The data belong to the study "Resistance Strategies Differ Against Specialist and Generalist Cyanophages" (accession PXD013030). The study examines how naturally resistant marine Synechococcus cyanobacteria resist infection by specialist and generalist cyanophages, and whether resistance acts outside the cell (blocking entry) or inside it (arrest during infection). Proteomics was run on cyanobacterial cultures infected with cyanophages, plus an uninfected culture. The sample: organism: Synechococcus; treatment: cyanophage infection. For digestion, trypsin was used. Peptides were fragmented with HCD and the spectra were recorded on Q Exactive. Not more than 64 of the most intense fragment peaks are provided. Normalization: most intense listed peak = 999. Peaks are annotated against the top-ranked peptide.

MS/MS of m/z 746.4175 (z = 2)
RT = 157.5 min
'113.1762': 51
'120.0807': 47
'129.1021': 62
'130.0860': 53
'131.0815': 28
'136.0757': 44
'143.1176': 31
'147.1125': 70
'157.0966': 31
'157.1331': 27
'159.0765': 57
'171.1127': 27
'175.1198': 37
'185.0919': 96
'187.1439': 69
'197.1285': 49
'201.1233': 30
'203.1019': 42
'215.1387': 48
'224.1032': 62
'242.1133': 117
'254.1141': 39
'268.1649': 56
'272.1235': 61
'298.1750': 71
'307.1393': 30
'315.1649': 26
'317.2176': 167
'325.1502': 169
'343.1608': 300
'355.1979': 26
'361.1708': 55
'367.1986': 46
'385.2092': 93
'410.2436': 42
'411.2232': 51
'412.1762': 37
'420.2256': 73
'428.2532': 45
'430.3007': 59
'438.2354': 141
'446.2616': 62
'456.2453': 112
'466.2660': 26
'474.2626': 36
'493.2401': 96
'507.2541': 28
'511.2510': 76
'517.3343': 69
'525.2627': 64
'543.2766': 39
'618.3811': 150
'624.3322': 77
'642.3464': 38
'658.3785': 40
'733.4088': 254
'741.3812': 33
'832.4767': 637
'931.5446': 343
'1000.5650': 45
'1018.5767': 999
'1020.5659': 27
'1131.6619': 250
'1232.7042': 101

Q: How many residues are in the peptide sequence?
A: Number of residues: 15.

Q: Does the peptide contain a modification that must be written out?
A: No, none to report.

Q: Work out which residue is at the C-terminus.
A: K, that is, lysine.

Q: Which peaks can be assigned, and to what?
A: y1 at 147.1125; y3 at 317.2176; y4 at 430.3007; y5 at 517.3343; y6 at 618.3811; y7 at 733.4088; y8 at 832.4767; y9 at 931.5446; y10 at 1018.5767; y11 at 1131.6619; y12 at 1232.7042; b2 at 159.0765; b4 at 361.1708; y1-H2O at 129.1021; y1-NH3 at 130.0860; y10-H2O at 1000.5650; y13-H2O++ at 658.3785; b3-H2O at 242.1133; b4-H2O at 343.1608; b5-H2O at 456.2453; b6-H2O at 543.2766; b7-H2O at 642.3464; a2 at 131.0815; internal-IG-CO at 143.1176; internal-IG at 171.1127; internal-TT-H2O at 185.0919; internal-TL-CO at 187.1439; internal-TL-H2O at 197.1285; internal-LS at 201.1233; internal-TT at 203.1019; internal-TL at 215.1387

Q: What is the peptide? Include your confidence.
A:
1. ASTTLSVVDTSIGIK (confident, 99%)